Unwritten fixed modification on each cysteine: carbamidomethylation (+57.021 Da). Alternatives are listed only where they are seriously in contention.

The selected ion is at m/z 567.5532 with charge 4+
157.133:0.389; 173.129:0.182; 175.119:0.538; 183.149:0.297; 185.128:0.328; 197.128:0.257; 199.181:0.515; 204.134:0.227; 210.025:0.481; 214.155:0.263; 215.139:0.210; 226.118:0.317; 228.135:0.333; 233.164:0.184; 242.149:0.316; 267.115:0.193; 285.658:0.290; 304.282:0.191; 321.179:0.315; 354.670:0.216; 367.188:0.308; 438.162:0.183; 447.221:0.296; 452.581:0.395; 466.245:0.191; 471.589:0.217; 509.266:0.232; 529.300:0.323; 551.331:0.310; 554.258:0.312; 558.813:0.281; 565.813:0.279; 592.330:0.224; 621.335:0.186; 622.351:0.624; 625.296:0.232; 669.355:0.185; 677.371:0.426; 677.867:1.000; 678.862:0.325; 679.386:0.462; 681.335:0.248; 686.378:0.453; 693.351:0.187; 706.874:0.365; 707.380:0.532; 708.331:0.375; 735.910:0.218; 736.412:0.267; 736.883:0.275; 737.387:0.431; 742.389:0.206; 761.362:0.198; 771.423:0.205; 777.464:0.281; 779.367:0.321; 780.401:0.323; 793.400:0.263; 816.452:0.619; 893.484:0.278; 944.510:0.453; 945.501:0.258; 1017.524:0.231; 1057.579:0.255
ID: NPDAGVATAVQSVIQHQTFKR
How sure: secure
Close rivals: none
Monoisotopic mass: 2266.1818 Da; Error: +0.8 ppm; Matched intensity: 39%; Bond coverage: 12 of 20; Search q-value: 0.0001; Species: Toxoplasma gondii; Observed mass: 2266.184 Da
Interpreted peaks:
157.133:0.389 (unknown); 173.129:0.182 (unknown); 175.119:0.538 (y1); 183.149:0.297 (unknown); 185.128:0.328 (unknown); 197.128:0.257 (unknown); 199.181:0.515 (unknown); 204.134:0.227 (unknown); 210.025:0.481 (unknown); 214.155:0.263 (unknown); 215.139:0.210 (unknown); 226.118:0.317 (unknown); 228.135:0.333 (AGV internal); 233.164:0.184 (unknown); 242.149:0.316 (unknown); 267.115:0.193 (unknown); 285.658:0.290 (unknown); 304.282:0.191 (unknown); 321.179:0.315 (unknown); 354.670:0.216 (unknown); 367.188:0.308 (unknown); 438.162:0.183 (b5-NH3); 447.221:0.296 (unknown); 452.581:0.395 (unknown); 466.245:0.191 (unknown); 471.589:0.217 (unknown); 509.266:0.232 (unknown); 529.300:0.323 (y8²⁺); 551.331:0.310 (y4); 554.258:0.312 (b6); 558.813:0.281 (unknown); 565.813:0.279 (unknown); 592.330:0.224 (unknown); 621.335:0.186 (unknown); 622.351:0.624 (y10²⁺); 625.296:0.232 (b7); 669.355:0.185 (unknown); 677.371:0.426 (y11-H2O²⁺); 677.867:1.000 (y11-NH3²⁺); 678.862:0.325 (unknown); 679.386:0.462 (y5); 681.335:0.248 (unknown); 686.378:0.453 (y11²⁺); 693.351:0.187 (unknown); 706.874:0.365 (unknown); 707.380:0.532 (unknown); 708.331:0.375 (b8-H2O); 735.910:0.218 (y12²⁺); 736.412:0.267 (y12²⁺ iso1); 736.883:0.275 (unknown); 737.387:0.431 (unknown); 742.389:0.206 (unknown); 761.362:0.198 (unknown); 771.423:0.205 (y13²⁺); 777.464:0.281 (unknown); 779.367:0.321 (b9-H2O); 780.401:0.323 (unknown); 793.400:0.263 (unknown); 816.452:0.619 (y6); 893.484:0.278 (unknown); 944.510:0.453 (y7); 945.501:0.258 (unknown); 1017.524:0.231 (unknown); 1057.579:0.255 (y8)

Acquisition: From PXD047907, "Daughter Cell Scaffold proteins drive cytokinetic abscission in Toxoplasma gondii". The sample was obtained from Toxoplasma gondii GT1. Sample details: material: tachyzoites. The protease used was trypsin. Measured on Q Exactive.